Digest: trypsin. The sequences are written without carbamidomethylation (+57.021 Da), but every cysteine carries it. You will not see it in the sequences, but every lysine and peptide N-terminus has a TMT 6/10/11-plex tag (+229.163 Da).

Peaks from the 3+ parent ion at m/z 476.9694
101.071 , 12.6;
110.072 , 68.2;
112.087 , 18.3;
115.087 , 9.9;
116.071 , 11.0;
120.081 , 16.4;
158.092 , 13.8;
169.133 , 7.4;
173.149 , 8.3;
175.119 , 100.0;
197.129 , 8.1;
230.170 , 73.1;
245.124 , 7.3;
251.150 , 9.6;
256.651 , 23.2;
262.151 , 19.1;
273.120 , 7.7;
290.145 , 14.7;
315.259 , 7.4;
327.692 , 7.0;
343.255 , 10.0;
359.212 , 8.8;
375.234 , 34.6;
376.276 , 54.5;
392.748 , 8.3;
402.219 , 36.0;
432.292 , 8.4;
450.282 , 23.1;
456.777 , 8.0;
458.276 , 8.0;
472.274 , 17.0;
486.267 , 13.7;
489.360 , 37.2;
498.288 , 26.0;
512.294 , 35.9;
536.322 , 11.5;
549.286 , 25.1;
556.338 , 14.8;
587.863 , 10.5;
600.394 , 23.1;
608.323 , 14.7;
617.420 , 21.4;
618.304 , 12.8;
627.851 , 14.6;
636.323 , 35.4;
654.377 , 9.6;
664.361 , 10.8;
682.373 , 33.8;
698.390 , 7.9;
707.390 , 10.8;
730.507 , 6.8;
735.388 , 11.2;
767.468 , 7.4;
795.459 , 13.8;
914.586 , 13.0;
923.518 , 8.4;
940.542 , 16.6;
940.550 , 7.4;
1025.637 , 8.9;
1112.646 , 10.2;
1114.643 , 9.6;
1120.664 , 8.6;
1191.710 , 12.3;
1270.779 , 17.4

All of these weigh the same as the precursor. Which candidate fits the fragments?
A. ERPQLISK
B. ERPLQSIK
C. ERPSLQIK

C, ERPSLQIK. Matched fragment ions of the b and y series: 3 for A, 5 for B and 7 for C.

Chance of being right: 0.99
Explained peaks:
| m/z | ion |
|---|---|
| 101.071 | Q immonium |
| 112.087 | R-NH3 immonium |
| 230.170 | intact tag |
| 359.212 | b1 |
| 376.276 | y1 |
| 489.360 | y2 |
| 498.288 | b2-NH3 |
| 600.394 | y3-NH3 |
| 617.420 | y3 |
| 682.373 | b4-NH3 |
| 730.507 | y4 |
| 795.459 | b5-NH3 |
| 914.586 | y6 |
| 923.518 | b6-NH3 |
| 940.542 | b6 |